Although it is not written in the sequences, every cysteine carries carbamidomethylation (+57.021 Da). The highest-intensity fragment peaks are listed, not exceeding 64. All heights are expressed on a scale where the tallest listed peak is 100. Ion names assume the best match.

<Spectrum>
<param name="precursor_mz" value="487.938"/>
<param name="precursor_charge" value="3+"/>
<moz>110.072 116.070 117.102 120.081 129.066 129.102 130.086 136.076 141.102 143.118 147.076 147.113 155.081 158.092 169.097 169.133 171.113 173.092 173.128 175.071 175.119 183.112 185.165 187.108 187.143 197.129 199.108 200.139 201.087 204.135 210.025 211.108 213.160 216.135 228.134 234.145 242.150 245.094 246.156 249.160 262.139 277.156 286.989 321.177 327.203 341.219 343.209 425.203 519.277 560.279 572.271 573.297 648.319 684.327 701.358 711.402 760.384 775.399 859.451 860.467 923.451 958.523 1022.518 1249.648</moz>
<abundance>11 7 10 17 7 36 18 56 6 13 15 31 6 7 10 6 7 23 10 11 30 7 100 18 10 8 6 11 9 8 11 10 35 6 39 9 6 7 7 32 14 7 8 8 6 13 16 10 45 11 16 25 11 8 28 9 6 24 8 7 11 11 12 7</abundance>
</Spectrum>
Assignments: 185.165 = a2; 519.277 = y5; 129.102 = y1-H2O; 213.160 = b2; 147.113 = y1; 130.086 = y1-NH3; 341.219 = int(LVQ); 1022.518 = y9; 958.523 = y9-CH4SO; 923.451 = y8; 648.319 = y6; 234.145 = y2; 321.177 = y3; 859.451 = y8-CH4SO; 1249.648 = y11; 216.135 = y2-H2O; 327.203 = int(VQV)
First choice: VLVQVM(ox)KEPTSSK (almost certain)
Modified residues: oxidation on M6; Backbone bonds with an ion: 8 of 12; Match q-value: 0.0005; Measured neutral mass: 1460.792 Da

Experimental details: Organism(s): Synechococcus elongatus PCC 7942 = FACHB-805. Recorded for this sample: strain: PCC 7942; material: cells; genotype: sucrose export strain (CscB-SPS); extract: streptavidin-enriched biotinylated proteins; comparison: RpaA-APEX2 bait versus parent strain without fusion. The proteins underwent trypsin digestion. Measured on Q Exactive. These are deconvoluted peaks, so an ion of higher charge, the precursor included, can appear at its 1+ m/z.